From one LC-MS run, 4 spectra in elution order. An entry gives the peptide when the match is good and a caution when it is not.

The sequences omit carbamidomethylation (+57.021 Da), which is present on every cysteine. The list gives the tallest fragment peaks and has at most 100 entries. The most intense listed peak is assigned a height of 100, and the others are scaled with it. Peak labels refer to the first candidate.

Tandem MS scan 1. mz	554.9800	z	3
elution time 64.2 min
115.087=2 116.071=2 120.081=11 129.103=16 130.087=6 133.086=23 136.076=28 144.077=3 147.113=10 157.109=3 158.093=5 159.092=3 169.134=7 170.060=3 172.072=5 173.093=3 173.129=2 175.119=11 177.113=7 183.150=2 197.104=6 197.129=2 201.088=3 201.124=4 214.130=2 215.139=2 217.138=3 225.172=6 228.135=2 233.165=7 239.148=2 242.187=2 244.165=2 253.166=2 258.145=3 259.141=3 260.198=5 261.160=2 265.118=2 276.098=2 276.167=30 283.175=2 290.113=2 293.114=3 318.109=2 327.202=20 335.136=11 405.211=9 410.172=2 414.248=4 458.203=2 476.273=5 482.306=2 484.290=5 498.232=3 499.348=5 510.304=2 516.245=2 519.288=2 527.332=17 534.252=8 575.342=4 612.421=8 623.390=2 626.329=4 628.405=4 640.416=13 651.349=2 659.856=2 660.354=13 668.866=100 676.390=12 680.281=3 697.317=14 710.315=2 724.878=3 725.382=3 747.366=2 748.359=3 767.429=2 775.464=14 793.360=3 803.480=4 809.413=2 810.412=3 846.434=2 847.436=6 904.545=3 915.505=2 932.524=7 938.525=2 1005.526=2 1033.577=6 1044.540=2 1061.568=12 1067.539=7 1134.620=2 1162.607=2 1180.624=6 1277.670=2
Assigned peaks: y1 +R (175.119) | y2 +T (276.167) | y3 +E (405.211) | y4 +E (534.252) | y5 +Y (697.317) | y9 (1067.539) | y10 +I (1180.624) | y11++ +R (668.866) | b3 +[Acetyl]-GVK (327.202) | y1-H2O (157.109) | y1-NH3 (158.093) | y2-NH3 (259.141) | y4-H2O (516.245) | y10-H2O (1162.607) | y11-H2O++ (659.856) | y11-NH3++ (660.354) | IS-CO internal (173.129) | IS internal (201.124) | ISG internal (258.145) | YE-CO internal (265.118) | YE internal (293.114) | RISG internal (414.248) | immonium Y (136.076)
Likeliest peptide: [Acetyl]-GVKRISGLIYEETR
Certainty: 0.99
PTMs: acetylation on the N-terminus | Chemical formula: C73H123N21O23 | Precursor error: +4.9 ppm | Residues whose order the peaks leave open: G1-K3, S6-I9

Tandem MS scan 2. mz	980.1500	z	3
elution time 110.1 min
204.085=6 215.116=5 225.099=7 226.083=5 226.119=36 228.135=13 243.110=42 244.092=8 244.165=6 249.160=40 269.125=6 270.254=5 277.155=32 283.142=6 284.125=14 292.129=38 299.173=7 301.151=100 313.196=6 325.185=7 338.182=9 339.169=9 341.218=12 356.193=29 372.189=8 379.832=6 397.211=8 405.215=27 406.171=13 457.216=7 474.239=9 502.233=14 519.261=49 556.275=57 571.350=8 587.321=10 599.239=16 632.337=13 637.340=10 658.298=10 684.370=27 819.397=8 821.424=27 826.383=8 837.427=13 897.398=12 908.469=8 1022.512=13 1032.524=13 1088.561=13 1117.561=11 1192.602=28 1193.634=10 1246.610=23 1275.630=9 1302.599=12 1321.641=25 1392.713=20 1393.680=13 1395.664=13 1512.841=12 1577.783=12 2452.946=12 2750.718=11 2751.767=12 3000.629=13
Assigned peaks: y3 +PQG (301.151) | y4 +A (372.189) | y6 +PS (556.275) | y7 +K (684.370) | y8 +H (821.424) | y12 (1192.602) | y13 +E (1321.641) | y14 +A (1392.713) | y16 +NA (1577.783) | b2 +IY (277.155) | b3 +Q (405.215) | b4 +N (519.261) | b5 +I (632.337) | y3-H2O (283.142) | y3-NH3 (284.125) | y11-NH3 (1088.561) | y17-NH3++ (837.427) | b4-NH3 (502.233) | a2 (249.160) | QN-CO internal (215.116) | PQ internal (226.119) | NI internal (228.135) | QN internal (243.110) | QD internal (244.092) | YQ internal (292.129) | LNA internal (299.173) | QNI internal (356.193) | YQN internal (406.171)
Likeliest peptide: IYQNIQDGSLDLNAAESGVQHKPSAPQG picked at isotope +1
Certainty: 0.50
Next best: IYQNIQDGSLDLN[Deamidated]AAESGVQHKPSAPQG (0.25); IYQNIQ[Deamidated]DGSLDLNAAESGVQHKPSAPQG (0.10)

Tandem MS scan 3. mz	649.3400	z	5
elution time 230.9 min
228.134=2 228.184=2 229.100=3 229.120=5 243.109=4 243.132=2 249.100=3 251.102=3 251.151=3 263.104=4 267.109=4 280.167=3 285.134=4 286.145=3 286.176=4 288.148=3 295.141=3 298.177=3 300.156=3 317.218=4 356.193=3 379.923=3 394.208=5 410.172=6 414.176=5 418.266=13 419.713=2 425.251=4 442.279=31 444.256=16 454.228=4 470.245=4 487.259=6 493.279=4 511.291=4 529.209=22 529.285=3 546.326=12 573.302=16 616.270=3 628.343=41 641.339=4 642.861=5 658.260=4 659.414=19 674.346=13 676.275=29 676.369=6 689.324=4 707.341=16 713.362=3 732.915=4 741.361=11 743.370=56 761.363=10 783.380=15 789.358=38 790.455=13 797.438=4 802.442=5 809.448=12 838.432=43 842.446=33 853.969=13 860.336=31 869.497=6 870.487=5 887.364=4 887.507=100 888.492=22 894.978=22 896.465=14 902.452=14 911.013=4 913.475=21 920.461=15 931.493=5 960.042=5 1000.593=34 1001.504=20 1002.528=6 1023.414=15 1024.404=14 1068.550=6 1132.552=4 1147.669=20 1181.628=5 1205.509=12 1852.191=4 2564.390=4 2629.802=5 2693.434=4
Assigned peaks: y3 +VAK (317.218) | y4 +T (418.266) | y5 +Q (546.326) | y6 +L (659.414) | y7 +M (790.455) | y8 +P (887.507) | y8++ (444.256) | y9 +L (1000.593) | y10 +F (1147.669) | y11++ +H (642.861) | y14++ +DFE (838.432) | y15++ +L (894.978) | y8-H2O (869.497) | y8-NH3 (870.487) | FEH internal (414.176) | PMLQ internal (470.245) | DFEH internal (529.209)
Likeliest peptide: [Acetyl]-LGNPKSDEMNVKVLDFEHFLPMLQTVAK
Certainty: 0.90
PTMs: acetylation on the N-terminus | Chemical formula: C146H232N36O43S2 | Precursor error: +3.7 ppm | Residues whose order the peaks leave open: L1-V13, D15-E17, V26-K28

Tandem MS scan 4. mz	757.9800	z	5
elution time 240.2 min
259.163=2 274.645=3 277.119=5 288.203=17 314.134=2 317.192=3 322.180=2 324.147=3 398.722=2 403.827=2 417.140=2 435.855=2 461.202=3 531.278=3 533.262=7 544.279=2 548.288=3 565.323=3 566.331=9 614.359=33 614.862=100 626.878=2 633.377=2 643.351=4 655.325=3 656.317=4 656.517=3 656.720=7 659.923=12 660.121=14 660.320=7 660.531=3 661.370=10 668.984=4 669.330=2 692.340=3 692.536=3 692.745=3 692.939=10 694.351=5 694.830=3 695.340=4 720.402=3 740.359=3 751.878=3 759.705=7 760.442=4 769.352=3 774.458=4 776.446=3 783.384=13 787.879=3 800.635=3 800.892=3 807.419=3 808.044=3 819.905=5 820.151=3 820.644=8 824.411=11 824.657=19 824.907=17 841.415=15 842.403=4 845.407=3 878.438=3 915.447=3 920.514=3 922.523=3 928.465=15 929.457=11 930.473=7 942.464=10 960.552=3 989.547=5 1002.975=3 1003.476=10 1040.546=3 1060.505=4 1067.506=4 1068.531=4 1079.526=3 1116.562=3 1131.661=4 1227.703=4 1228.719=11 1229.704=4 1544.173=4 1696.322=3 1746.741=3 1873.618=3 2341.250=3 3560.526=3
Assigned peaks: y2 +LR (288.203) | y5 +YNE (694.351) | y6 +F (841.415) | y7 +S (928.465) | y8++ +H (533.262) | y10++ +WH (694.830) | y15++ (1002.975) | y15+++ (668.984) | y16++ +D (1060.505) | y17+++ +W (769.352) | b11++ (633.377)
Likeliest peptide: TLKYPIEHGIITNWDDMEKIWHHSFYNELR
Certainty: 0.90
PTMs: none | Chemical formula: C175H253N45O48S | Precursor error: +4.6 ppm | Residues whose order the peaks leave open: T1-I11, T12-N13, D16-I20, W21-H22, Y26-E28, L29-R30

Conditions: This one is from Homo sapiens. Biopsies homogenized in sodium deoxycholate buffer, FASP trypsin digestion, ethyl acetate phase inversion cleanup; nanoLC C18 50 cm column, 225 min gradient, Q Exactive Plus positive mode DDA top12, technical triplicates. The sample: material: colon mucosa biopsy (sigmoid); clinical group: healthy control; method: nanoLC C18, Q Exactive Plus, positive DDA, label-free. The technique used to fragment the peptides was HCD.